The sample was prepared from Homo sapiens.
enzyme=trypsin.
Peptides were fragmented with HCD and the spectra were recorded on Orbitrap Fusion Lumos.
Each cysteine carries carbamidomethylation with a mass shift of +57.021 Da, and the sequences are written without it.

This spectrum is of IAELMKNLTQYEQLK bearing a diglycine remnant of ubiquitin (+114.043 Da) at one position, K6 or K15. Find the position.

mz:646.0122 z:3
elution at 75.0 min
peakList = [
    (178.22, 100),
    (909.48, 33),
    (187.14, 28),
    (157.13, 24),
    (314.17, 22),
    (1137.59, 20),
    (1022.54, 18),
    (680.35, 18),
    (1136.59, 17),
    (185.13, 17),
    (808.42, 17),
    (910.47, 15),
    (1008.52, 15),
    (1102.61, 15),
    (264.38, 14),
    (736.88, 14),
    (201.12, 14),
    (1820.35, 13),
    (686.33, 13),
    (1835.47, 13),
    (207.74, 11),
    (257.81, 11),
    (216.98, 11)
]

It is K6, and not K15, that fits y5 at 680.35, y7 at 909.48 and y8 at 1022.54. Answer: K6 (IAELMK(gg)NLTQYEQLK).

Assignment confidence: 99%
Identified fragments:
157.13 → a2
185.13 → b2
314.17 → b3
680.35 → y5
808.42 → y6
909.48 → y7
1022.54 → y8
1136.59 → y9
1137.59 → y9 isotope